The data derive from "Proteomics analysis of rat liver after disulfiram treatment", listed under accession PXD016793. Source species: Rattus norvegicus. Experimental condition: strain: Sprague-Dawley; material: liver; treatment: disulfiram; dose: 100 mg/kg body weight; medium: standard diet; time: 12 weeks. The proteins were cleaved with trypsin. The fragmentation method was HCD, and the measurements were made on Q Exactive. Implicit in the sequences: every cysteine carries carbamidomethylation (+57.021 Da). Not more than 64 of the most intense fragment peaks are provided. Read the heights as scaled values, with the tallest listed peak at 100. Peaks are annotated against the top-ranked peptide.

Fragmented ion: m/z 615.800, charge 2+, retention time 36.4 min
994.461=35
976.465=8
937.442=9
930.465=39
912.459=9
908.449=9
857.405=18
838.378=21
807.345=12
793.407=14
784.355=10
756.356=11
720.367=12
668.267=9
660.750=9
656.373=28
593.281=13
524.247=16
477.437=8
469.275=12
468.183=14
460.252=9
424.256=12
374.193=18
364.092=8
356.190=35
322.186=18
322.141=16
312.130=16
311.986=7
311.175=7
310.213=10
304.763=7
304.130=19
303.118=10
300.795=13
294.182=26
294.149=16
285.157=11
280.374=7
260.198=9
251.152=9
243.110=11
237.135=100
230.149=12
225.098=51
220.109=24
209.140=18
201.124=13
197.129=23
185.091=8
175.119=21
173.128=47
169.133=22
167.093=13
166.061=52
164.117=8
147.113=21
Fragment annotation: 147.113 y1, 294.149 y2, 756.356 y6, 857.405 y7, 994.461 y8, 237.135 b2, 374.193 b3, 838.378 b7, 937.442 b8, 230.149 y2-64, 793.407 y7-64, 930.465 y8-64, 976.465 y8-18, 209.140 a2
Possible sequences:
  VHHTSFEVM(ox)K, probability 0.99
Mods: oxidation on M9 | Explained intensity: 33% | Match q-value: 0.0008 | Organism: Rattus norvegicus | Residues the ladder does not order: V1-H2, S5-E7